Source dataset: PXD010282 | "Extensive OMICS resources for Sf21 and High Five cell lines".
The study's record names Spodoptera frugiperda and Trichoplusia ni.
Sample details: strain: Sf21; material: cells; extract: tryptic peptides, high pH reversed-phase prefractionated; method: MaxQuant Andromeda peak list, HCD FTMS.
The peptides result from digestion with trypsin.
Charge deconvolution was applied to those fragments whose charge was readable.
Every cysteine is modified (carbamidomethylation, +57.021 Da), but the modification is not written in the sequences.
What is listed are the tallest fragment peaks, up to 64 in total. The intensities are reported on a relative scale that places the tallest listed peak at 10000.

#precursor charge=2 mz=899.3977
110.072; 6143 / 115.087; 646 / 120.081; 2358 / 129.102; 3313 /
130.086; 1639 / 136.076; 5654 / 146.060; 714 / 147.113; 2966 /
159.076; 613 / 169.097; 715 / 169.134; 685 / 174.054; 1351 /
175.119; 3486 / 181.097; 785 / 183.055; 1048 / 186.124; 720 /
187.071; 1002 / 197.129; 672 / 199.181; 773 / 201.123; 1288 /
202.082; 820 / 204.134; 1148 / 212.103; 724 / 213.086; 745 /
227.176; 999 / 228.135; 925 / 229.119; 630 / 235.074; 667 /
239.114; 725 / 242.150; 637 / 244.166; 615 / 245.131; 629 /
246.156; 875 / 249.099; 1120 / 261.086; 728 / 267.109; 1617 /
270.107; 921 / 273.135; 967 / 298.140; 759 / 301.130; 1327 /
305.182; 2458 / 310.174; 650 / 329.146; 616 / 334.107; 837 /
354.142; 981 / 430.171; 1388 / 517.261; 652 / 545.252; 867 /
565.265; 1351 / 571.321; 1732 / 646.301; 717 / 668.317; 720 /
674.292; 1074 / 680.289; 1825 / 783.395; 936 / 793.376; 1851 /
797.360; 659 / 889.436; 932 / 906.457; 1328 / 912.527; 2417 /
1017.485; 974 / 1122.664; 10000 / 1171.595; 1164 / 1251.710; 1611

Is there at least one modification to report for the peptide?
Yes - oxidation on M3.

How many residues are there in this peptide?
16 residues long.

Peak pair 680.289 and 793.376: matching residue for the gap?
The spacing comes out at 113.087. That corresponds to leucine or isoleucine (L/I), residue mass 113.084.

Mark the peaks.
  129.102 y1-H2O
  130.086 y1-NH3
  147.113 y1
  159.076 a2
  186.124 y2-H2O
  187.071 b2
  204.134 y2
  270.107 b3-CH4SO
  305.182 y3
  334.107 b3
  565.265 y5
  680.289 y6
  793.376 y7
  797.360 y14-H2O²⁺
  889.436 y8-NH3
  906.457 y8
  1017.485 y9-NH3

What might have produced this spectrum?
GEM[+15.9949]SDDLQLLDMETGK
Confidence in the match: 99%